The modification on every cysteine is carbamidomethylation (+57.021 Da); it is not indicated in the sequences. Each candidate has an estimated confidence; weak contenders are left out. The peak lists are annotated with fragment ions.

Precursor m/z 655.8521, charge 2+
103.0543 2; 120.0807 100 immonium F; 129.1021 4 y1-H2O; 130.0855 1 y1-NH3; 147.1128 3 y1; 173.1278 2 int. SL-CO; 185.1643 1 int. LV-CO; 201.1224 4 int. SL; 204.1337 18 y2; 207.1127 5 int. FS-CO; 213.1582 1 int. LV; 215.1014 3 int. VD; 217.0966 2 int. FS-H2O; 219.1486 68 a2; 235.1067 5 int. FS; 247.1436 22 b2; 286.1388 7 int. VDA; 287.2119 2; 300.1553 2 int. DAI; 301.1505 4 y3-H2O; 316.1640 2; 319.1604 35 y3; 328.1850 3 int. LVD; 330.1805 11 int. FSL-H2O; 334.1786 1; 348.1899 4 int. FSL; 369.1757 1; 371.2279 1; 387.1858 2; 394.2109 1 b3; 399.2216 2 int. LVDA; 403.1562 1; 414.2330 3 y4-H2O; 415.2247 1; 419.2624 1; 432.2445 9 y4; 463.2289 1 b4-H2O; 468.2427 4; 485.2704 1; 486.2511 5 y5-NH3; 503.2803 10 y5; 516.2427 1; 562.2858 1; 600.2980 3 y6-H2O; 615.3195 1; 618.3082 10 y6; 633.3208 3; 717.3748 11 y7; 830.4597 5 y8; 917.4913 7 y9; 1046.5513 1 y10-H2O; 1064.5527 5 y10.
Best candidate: FVFSLVDAIN(deam)GK
Assignment confidence: 0.99
PTMs: deamidation on N10
Elemental formula: C62H95N13O18
Monoisotopic mass: 1309.6918 Da
Matched intensity: 94%
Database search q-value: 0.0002
Protein: Malate dehydrogenase, mitochondrial (MDH2, K0J107)
Position in protein: 258-269
Organism: Felis catus
Precursor neutral mass: 1309.690 Da
Stretches of unproven order: F1-V2

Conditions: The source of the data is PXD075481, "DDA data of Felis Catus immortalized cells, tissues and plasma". The sample under study is from Felis catus. Proteolytic enzyme: trypsin. MS2 spectra: HCD, acquired on Q Exactive HF.